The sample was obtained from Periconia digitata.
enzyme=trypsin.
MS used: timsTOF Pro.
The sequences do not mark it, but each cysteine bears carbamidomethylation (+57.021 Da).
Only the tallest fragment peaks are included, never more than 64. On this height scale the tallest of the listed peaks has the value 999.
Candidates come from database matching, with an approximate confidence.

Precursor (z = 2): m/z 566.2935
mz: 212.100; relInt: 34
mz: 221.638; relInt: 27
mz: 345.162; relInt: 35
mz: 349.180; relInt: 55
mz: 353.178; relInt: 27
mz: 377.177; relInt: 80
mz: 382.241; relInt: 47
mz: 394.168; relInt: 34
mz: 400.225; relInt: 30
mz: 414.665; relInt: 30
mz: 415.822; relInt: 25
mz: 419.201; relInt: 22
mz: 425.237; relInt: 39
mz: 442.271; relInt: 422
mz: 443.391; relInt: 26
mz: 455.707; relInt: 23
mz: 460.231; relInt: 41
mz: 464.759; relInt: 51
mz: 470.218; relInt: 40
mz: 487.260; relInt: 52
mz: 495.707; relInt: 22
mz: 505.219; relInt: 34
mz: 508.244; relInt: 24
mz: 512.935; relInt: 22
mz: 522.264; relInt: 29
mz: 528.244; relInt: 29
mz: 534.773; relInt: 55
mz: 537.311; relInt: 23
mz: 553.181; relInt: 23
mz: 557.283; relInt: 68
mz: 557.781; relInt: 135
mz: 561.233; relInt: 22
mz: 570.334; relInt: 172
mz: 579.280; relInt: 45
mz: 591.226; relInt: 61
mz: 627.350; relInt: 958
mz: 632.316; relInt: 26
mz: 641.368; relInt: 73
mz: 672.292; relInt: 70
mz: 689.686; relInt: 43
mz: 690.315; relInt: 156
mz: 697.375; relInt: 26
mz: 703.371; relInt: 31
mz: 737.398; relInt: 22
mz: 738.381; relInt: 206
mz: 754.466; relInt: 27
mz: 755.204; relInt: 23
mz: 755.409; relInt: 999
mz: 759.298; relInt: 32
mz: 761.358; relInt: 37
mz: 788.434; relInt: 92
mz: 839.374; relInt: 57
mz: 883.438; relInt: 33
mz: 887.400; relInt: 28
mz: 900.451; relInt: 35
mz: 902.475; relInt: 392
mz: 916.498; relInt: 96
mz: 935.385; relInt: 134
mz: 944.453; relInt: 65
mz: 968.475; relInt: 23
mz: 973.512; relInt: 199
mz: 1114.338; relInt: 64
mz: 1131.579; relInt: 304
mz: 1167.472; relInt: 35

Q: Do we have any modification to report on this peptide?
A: None to report.

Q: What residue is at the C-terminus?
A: Arginine (R).

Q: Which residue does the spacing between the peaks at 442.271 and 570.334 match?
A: That is a gap of 128.063, so it matches glutamine (Q) (residue mass 128.059).

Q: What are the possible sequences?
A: ASAFQGQPLGR
P(correct): 99%

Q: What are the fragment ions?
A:
mz,ion
755.409,y7
627.350,y6
442.271,y4
902.475,y8
1131.579,precursor
738.381,y7-NH3
973.512,y9
570.334,y5
690.315,b7
557.781,precursor-NH3++
377.177,b4
557.283,precursor-H2O++
487.260,y9++
900.451,b9
212.100,b3-H2O
522.264,y10-NH3++